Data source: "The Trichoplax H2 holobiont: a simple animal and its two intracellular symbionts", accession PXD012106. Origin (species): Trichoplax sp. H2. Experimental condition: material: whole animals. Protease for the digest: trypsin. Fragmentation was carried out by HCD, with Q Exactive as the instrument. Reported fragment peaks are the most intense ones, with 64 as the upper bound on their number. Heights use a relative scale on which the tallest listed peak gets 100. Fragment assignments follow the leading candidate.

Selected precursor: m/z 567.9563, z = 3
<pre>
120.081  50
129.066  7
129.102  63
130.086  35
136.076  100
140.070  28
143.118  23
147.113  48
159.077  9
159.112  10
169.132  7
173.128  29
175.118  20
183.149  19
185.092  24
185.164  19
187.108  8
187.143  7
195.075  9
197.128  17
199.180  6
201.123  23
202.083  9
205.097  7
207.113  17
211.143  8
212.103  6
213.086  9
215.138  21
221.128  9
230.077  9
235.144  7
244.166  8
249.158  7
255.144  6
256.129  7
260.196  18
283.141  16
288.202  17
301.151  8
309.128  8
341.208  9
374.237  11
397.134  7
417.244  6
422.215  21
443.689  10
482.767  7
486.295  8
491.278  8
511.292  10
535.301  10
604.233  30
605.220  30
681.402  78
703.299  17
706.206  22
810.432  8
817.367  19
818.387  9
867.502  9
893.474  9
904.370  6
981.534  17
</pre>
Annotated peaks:
m/z 147.113: y1 +K
m/z 260.196: y2 +L
m/z 374.237: y3 +N
m/z 511.292: y4 +H
m/z 681.402: y6 +LG
m/z 341.208: y6(2+)
m/z 867.502: y8 +SV
m/z 981.534: y9 +N
m/z 491.278: y9(2+)
m/z 129.102: y1-H2O
m/z 130.086: y1-NH3
m/z 482.767: y9-NH3(2+)
m/z 212.103: b2-H2O
m/z 213.086: b2-NH3
m/z 604.233: b5-H2O
m/z 605.220: b5-NH3
m/z 703.299: b6-H2O
m/z 904.370: b8-H2O
m/z 159.112: int(SV-CO)
m/z 187.108: int(SV)
m/z 202.083: int(NS)
m/z 230.077: int(DN)
m/z 283.141: int(VNS-H2O)
m/z 301.151: int(VNS)
m/z 309.128: int(GHN)
m/z 422.215: int(LGHN)
m/z 136.076: imm(Y)
Sequences that fit: {"QTDNYVNSVLGHNLK": "firm"}
Chemical formula: C73H116N22O25; Calculated mass: 1700.8482 Da; Cleavages seen: 7 of 14; From protein: Uncharacterized protein (TRIADDRAFT_58711, B3S3G3); Residues whose order the peaks leave open: Q1-V6, S8-V9, L10-G11